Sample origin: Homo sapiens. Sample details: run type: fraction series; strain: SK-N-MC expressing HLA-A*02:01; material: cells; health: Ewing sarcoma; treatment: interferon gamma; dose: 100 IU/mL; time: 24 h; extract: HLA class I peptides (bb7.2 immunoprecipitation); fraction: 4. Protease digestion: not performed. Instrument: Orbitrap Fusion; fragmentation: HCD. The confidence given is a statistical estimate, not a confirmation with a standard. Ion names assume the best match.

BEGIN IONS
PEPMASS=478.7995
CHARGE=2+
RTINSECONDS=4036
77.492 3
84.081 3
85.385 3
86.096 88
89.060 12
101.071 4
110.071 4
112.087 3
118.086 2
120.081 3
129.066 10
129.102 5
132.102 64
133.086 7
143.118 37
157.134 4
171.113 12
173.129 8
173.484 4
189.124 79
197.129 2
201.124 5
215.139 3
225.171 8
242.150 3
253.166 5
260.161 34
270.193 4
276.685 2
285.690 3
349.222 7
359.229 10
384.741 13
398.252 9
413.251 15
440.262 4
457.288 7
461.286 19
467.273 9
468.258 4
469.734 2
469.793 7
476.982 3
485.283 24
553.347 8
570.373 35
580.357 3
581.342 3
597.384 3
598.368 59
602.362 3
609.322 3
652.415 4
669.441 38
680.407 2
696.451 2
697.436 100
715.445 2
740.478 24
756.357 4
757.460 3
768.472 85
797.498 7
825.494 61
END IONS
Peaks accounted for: 132.102 y(1) +L, 189.124 y(2) +G, 260.161 y(3) +A, 359.229 y(4) +V, 270.193 b(2) +RL, 398.252 b(3) +Q, 485.283 b(4) +S, 598.368 b(5) +I, 697.436 b(6) +V, 349.222 b(6)²⁺, 768.472 b(7) +A, 384.741 b(7)²⁺, 825.494 b(8) +G, 413.251 b(8)²⁺, 171.113 y(2)-H2O, 242.150 y(3)-H2O, 253.166 b(2)-NH3, 467.273 b(4)-H2O, 468.258 b(4)-NH3, 580.357 b(5)-H2O, 581.342 b(5)-NH3, 680.407 b(6)-NH3, 457.288 a(4), 570.373 a(5), 669.441 a(6), 740.478 a(7), 797.498 a(8), 469.793 p-H2O²⁺, 129.066 int AG, 173.129 int SI-CO, 201.124 int SI, 86.096 imm. L/I, 101.071 imm. Q, 112.087 imm. R-NH3
Rank 1: RLQSIVAGL (confidence 0.99)
Mods: none; Chemical formula: C42H77N13O12; Share of listed intensity explained: 83%; Cleavages seen: 7 of 8; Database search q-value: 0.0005; Source protein: Retinoblastoma-like protein 1 (RBL1, P28749); Residues: 396-404; Measured neutral mass: 955.584 Da